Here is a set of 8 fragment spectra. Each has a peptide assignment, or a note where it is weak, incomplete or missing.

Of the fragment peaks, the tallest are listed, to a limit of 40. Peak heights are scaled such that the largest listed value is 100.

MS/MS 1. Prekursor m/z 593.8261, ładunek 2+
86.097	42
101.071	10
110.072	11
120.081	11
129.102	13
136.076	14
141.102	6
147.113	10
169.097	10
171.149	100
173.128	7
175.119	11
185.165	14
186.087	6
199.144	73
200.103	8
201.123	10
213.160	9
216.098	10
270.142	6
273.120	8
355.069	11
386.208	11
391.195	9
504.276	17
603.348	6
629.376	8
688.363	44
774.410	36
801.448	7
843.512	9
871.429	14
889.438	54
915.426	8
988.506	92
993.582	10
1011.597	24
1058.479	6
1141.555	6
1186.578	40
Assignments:
175.12 y1 +R
391.20 y3 +TS[Formyl]
504.28 y4 +I
603.35 y5 +V
774.41 y7 +GN
889.44 y8 +D
988.51 y9 +V
199.14 b2 +VV
273.12 y2-NH3
871.43 y8-H2O
171.15 a2
185.17 int(VI-CO)
213.16 int(VI)
86.10 immonium L/I
Candidate sequences:
#1 VVVDGNVITS[Formyl]R	moderate
#2 VVVDGNVIT[Formyl]SR	very weak
The site of the modification is ambiguous.

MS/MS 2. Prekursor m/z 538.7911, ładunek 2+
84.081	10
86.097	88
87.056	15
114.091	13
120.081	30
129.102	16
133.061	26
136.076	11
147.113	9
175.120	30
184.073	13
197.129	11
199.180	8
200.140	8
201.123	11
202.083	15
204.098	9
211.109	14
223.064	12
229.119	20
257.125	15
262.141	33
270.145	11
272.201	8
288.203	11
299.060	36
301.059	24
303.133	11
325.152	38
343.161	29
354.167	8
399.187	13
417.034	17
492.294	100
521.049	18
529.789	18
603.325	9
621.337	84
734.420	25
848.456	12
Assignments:
175.12 y1 +R
288.20 y2 +I
492.29 y4 +GF
621.34 y5 +E
734.42 y6 +L
848.46 y7 +N
229.12 b2 +[Formyl]-IS
343.16 b3 +N
603.33 y5-H2O
211.11 b2-H2O
325.15 b3-H2O
114.09 a1
201.12 a2
529.79 precursor-H2O²⁺
184.07 int(SN-H2O)
202.08 int(SN)
86.10 immonium L/I
87.06 immonium N
120.08 immonium F
Candidate sequences:
#1 [Formyl]-ISNLEGFIR	moderate
#2 IS[Formyl]NLEGFIR	very weak
The site of the modification is ambiguous.

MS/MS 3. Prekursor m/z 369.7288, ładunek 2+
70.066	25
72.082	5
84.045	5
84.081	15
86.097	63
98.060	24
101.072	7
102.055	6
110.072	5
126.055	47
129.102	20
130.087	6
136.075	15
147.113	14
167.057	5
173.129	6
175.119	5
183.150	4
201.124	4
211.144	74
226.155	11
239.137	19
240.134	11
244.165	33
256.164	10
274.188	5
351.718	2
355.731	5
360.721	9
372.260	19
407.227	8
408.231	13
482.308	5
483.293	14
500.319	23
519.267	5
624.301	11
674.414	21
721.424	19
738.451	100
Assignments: no assignments
Candidate sequences: unknown

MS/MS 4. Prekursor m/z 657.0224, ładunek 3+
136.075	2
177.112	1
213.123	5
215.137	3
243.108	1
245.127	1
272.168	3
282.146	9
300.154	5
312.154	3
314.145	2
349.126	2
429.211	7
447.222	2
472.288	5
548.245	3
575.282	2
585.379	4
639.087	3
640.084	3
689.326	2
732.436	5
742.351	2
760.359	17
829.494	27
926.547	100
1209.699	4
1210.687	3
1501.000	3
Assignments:
272.17 y2 +PR
472.29 y4 +SL
585.38 y5 +L
732.44 y6 +F
829.49 y7 +P
926.55 y8 +P
1209.70 y11 +PSV
213.12 b2 +[Formyl]-LA
300.15 b3 +S
447.22 b4 +F
575.28 b5 +Q
689.33 b6 +N
760.36 b7 +A
282.15 b3-H2O
429.21 b4-H2O
742.35 b7-H2O
243.11 int(QN)
245.13 int(PF)
314.15 int(QNA)
Candidate sequences:
#1 [Formyl]-LASFQNAPSVPPFLSLPR	strong
Elemental formula: C92H141N23O25
Mass error: -0.8 ppm

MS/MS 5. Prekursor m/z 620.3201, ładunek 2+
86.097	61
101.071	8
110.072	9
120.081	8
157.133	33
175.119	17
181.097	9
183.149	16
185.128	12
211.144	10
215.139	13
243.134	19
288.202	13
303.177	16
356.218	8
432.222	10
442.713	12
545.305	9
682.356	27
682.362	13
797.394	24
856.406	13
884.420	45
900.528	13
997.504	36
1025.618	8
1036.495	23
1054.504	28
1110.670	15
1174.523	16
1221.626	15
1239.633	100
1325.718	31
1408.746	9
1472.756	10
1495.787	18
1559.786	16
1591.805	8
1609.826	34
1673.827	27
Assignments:
175.12 y1 +R
303.18 y2 +Q
432.22 y3 +E
545.31 y4 +I
682.36 y5 +H
797.39 y6 +D
884.42 y7 +S
442.71 y7²⁺
997.50 y8 +L
243.13 b2 +[Formyl]-TI
356.22 b3 +L
215.14 a2
1239.63 precursor
86.10 immonium L/I
101.07 immonium Q
110.07 immonium H
Candidate sequences:
#1 [Formyl]-TILSDHIEQR	moderate
#2 T[Formyl]ILSDHIEQR	very weak
The site of the modification is ambiguous.

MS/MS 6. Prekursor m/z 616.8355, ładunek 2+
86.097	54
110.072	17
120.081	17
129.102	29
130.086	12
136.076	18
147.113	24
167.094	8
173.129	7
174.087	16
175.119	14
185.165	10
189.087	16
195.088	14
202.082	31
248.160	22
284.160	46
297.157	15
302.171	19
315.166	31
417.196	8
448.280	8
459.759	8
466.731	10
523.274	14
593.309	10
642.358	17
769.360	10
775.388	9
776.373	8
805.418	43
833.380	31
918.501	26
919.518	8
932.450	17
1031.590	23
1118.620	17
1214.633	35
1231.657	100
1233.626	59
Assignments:
147.11 y1 +K
248.16 y2 +T
448.28 y4 +SI
642.36 y5 +H[Carbamidomethyl]
805.42 y6 +Y
918.50 y7 +I
459.76 y7²⁺
1031.59 y8 +L
1118.62 y9 +S
202.08 b2 +NS
315.17 b3 +L
129.10 y1-H2O
130.09 y1-NH3
297.16 b3-H2O
174.09 a2
284.16 int(SIT-H2O)
302.17 int(SIT)
86.10 immonium L/I
110.07 immonium H
136.08 immonium Y
Candidate sequences:
#1 NSLIYH[Carbamidomethyl]SITK	strong
Elemental formula: C55H89N15O17
Mass error: +0.3 ppm

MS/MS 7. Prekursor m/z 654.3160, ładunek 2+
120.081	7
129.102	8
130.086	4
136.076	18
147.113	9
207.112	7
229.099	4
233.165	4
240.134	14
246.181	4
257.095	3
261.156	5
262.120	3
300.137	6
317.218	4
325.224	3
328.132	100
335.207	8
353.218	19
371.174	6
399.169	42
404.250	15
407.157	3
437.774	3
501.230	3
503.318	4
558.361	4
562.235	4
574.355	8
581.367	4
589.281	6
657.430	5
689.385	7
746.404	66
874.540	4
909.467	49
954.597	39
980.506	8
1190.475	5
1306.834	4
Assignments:
147.11 y1 +K
246.18 y2 +V
317.22 y3 +A
404.25 y4 +S
503.32 y5 +V
574.36 y6 +A
689.39 y7 +D
746.40 y8 +G
909.47 y9 +Y
980.51 y10 +A
257.10 b2 +C[Pyro-carbamidomethyl]L
328.13 b3 +A
399.17 b4 +A
562.24 b5 +Y
129.10 y1-H2O
130.09 y1-NH3
229.10 a2
300.14 a3
371.17 a4
407.16 int(AYGD)
136.08 immonium Y
Candidate sequences:
#1 C[Pyro-carbamidomethyl]LAAYGDAVSAVK	moderate

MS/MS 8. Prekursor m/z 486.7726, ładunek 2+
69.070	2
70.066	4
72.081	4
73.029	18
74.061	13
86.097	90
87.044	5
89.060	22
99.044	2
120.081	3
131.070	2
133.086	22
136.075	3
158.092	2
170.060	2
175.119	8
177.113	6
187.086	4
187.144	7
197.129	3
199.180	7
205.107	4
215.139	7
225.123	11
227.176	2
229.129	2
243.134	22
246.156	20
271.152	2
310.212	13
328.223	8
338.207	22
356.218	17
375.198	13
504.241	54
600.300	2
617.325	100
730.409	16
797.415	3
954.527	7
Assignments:
175.12 y1 +R
246.16 y2 +A
375.20 y3 +E
504.24 y4 +E
617.33 y5 +I
730.41 y6 +I
243.13 b2 +[Formyl]-LT
356.22 b3 +I
158.09 y1-NH3
229.13 y2-NH3
600.30 y5-NH3
225.12 b2-H2O
338.21 b3-H2O
215.14 a2
328.22 a3
199.18 int(II-CO)
227.18 int(II)
74.06 immonium T
86.10 immonium L/I
Candidate sequences:
#1 [Formyl]-LTIIEEAR	moderate
#2 LT[Formyl]IIEEAR	very weak
The site of the modification is ambiguous.

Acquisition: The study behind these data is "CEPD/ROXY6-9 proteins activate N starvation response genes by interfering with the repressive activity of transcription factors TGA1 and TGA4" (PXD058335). Sample source (organism): Arabidopsis thaliana. The proteins were cleaved with trypsin. What were the spectra measured on? Q Exactive HF. Multiply charged fragments may be listed at their singly charged m/z, since the data were charge-deconvoluted.